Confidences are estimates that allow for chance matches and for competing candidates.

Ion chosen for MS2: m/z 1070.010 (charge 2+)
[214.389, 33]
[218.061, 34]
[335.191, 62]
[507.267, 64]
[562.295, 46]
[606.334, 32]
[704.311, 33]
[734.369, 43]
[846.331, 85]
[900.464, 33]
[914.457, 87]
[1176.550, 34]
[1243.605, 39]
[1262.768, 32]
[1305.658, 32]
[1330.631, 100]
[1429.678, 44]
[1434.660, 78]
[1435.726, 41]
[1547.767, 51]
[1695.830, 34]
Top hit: GC(cam)LNFIEENDEVLVAGFGR, 90%
Chemical formula: C93H143N25O31S; Monoisotopic mass: 2138.0103 Da; Intensity explained: 28%; Cleavages seen: 6 of 18; Termini: one end was not made by the enzyme; Order taken from the database: G1-C2, L3-F5, E8-L13, A15-R19
Peak identities:
ion	m/z
b2	218.061
y5	507.267
y6	606.334
y12	1305.658
y13	1434.660
y14	1547.767

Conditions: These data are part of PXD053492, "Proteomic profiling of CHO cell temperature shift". In terms of species, the sample is from Cricetulus griseus. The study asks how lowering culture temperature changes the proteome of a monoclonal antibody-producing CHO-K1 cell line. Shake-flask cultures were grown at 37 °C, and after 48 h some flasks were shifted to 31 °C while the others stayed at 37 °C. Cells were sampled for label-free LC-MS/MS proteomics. The sample: strain: CHO-K1 (monoclonal antibody producing); material: cells; medium: SFM-II; treatment: temperature shift to 31 °C. Protease: trypsin. Setup: Orbitrap Eclipse, HCD.